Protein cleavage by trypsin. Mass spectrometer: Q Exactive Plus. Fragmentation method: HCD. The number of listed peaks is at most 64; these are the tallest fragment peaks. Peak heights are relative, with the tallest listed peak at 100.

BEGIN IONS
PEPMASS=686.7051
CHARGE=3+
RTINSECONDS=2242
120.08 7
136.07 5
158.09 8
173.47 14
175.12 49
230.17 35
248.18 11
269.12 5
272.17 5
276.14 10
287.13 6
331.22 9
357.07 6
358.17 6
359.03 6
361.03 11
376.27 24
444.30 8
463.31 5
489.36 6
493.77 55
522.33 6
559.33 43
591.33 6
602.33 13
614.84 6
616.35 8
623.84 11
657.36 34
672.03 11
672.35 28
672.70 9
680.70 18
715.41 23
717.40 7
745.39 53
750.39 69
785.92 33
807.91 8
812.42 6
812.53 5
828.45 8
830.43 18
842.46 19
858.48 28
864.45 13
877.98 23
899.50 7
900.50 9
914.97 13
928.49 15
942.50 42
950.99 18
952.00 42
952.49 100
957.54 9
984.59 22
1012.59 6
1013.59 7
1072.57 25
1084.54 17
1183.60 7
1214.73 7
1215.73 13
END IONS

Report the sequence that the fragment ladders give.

For precursor m/z 686.7051 and charge 3+: neutral mass 2057.093 Da.

The y ions, taken from the C-terminus, build up from water plus a proton (19.018):
y1 175.12: +156.10 = R
y 602.33: +427.21 = an unread stretch
y 715.41: +113.08 = L/I
y 830.43: +115.02 = D
Spacing between the final y ion and MH+: 1227.67 = an unread stretch

Reading the b ions from the N-terminus, with a proton (1.007) as the start:
b1 331.22: +330.21 = T with the terminal +229.16
b2 444.30: +113.08 = L/I
b3 559.33: +115.03 = D
b4 616.35: +57.02 = G
b5 745.39: +129.04 = E
b6 858.48: +113.09 = L/I
b7 957.54: +99.06 = V
b8 1072.57: +115.03 = D

Across the two ladders, b 1072.57 to the complement of y 830.43: 156.11 = R

That gives [TMT6plex]-TLDGELVDRDL<gap 427.21>R; these steps do not settle the rest. I and L are not distinguished.

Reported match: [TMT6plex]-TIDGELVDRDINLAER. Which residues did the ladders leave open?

The gap of 427.21 is NLAE, calculated 427.207.
Whole peptide: calculated 2057.096 Da, measured 2057.093.

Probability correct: 0.99
Explained peaks: y1-NH3 = 158.09 | y1 = 175.12 | whole tag = 230.17 | y2-NH3 = 287.13 | b1 = 331.22 | y3-NH3 = 358.17 | b2 = 444.30 | y8++ = 493.77 | b3 = 559.33 | y5 = 602.33 | b9++ = 614.84 | b4 = 616.35 | y11++ = 657.36 | b10++ = 672.35 | precursor-H2O+++ = 680.70 | y6 = 715.41 | b5 = 745.39 | y13++ = 750.39 | b12++ = 785.92 | y14++ = 807.91 | y7-H2O = 812.42 | y7 = 830.43 | b13++ = 842.46 | b6 = 858.48 | y15++ = 864.45 | b14++ = 877.98 | b15++ = 942.50 | b7 = 957.54 | b8 = 1072.57 | y9-NH3 = 1084.54 | y10-NH3 = 1183.60